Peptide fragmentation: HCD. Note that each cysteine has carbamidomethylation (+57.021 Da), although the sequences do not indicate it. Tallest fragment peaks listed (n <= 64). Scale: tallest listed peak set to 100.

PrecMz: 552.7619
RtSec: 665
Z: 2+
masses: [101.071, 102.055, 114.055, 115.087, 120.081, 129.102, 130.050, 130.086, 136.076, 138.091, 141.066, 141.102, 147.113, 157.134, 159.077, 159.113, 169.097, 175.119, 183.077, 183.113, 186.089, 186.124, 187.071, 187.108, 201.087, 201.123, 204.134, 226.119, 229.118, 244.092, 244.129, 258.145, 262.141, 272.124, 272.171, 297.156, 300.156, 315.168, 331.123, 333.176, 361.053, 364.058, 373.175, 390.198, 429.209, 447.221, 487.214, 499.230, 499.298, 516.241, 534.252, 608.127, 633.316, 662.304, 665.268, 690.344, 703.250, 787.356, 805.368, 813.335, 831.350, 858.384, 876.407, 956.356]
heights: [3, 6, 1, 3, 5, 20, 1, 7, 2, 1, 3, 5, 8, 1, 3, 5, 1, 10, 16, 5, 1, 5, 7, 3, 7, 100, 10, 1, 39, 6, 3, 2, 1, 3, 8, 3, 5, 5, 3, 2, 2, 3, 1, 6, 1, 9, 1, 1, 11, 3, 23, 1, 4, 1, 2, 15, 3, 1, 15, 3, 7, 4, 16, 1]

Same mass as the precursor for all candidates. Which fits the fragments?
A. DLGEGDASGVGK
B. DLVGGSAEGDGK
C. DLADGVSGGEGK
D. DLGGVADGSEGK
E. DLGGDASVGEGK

Choice C, DLADGVSGGEGK.

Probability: 99%
Peak assignments:
imm E	102.055
y1-H2O	129.102
y1-NH3	130.086
y1	147.113
int AD-CO	159.077
y2-H2O	186.124
int AD	187.071
y2-NH3	187.108
a2	201.123
y2	204.134
int GVS-H2O	226.119
b2	229.118
int ADG	244.092
int GVS	244.129
int DGV	272.124
b3	300.156
y3-H2O	315.168
int SGGE	331.123
y3	333.176
y4-NH3	373.175
y4	390.198
y5-H2O	429.209
y5	447.221
y6-H2O	516.241
y6	534.252
y7	633.316
y8	690.344
y9-H2O	787.356
y9	805.368
y10	876.407